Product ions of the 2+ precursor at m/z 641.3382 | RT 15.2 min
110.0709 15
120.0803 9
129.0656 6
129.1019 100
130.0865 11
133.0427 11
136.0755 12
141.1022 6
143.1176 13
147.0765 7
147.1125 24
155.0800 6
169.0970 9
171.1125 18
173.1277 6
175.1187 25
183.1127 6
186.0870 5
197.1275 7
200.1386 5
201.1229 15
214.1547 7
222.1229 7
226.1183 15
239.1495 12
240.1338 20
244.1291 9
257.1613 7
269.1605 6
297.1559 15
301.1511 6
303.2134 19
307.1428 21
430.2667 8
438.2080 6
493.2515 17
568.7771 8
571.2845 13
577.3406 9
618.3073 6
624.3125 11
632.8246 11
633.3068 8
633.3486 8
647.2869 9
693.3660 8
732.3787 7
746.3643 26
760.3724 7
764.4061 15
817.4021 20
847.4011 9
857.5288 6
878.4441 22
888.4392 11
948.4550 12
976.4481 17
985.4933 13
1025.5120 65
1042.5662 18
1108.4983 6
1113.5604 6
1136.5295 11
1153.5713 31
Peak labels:
mz,ion
175.1187,y1 +R
303.2134,y2 +K
693.3660,y5 +NFE
764.4061,y6 +A
878.4441,y7 +N
1025.5120,y8 +F
1153.5713,y9 +Q
257.1613,b2 +KQ
568.7771,y9-NH3++
239.1495,b2-H2O
240.1338,b2-NH3
632.8246,precursor-NH3++
120.0803,immonium F
Sequence: KQFNANFEKR (prob. 0.99)
Mods: none
Calculated mass: 1280.6626 Da
Bonds covered: 7 of 9
Order not shown by the fragments: N6-E8

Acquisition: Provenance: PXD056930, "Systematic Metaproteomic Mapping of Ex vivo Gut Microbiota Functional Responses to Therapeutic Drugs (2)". Conditions of this sample: organism: human gut metagenome; material: feces (ex vivo cultured gut microbiota). Protease used: trypsin. Spectra were acquired by HCD fragmentation; the instrument was Orbitrap Exploris 480.